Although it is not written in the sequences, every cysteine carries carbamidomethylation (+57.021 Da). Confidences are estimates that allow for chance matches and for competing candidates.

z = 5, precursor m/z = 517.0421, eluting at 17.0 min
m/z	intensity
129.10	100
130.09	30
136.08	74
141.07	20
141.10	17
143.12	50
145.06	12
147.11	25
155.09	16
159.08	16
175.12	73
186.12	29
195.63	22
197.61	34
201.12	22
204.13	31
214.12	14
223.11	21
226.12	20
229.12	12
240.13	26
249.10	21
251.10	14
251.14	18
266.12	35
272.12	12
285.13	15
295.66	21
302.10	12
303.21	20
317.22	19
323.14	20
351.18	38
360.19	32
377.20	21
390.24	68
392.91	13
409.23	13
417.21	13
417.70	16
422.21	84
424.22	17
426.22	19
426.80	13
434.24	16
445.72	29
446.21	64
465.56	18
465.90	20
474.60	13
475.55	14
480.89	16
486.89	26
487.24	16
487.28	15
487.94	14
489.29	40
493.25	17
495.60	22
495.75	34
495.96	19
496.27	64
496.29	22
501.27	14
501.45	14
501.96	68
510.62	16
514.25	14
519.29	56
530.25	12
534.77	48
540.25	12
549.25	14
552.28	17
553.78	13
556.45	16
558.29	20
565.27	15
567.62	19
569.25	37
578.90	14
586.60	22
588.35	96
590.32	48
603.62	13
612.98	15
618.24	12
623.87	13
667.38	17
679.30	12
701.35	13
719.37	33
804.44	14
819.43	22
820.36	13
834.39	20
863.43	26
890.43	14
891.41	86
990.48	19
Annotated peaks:
- immonium Y, 136.08
- y1, 175.12
- y3²⁺, 195.63
- b2-NH3, 249.10
- y4-H2O²⁺, 251.14
- b2, 266.12
- internal VGD, 272.12
- y5²⁺, 295.66
- internal GDE, 302.10
- y2, 303.21
- b3, 323.14
- y6-H2O²⁺, 351.18
- y6²⁺, 360.19
- y3, 390.24
- y7²⁺, 417.70
- b4, 422.21
- y8²⁺, 446.21
- y9-NH3²⁺, 487.24
- y9²⁺, 495.75
- y4-H2O, 501.27
- y4, 519.29
- y5, 590.32
- y6-H2O, 701.35
- y6, 719.37
- y7, 834.39
- y8, 891.41
- y9, 990.48
Best match: HQGVMVGMGQKDCYVGDEAQ(+0.98)SKR
Match probability: 99%
Modifications: deamidation on Q20; Formula: C105H169N33O37S3; Theoretical neutral mass: 2580.1519 Da; Backbone bonds with an ion: 12 of 22; Protein: Beta-actin-like protein 2 (ACTBL2, Q562R1); Protein's organism: Homo sapiens; Precursor neutral mass: 2580.174 Da; Residues the ladder does not order: H1-Q2, M5-Y14

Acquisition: Sample from Homo sapiens. The sample: clinical group: histologically normal; time: fetal; material: testis; extract: basic reversed-phase peptide fractionation; method: basic reversed-phase fractionation, LTQ Orbitrap Elite; fraction: 25. Protease: trypsin. Fragmentation was done with HCD.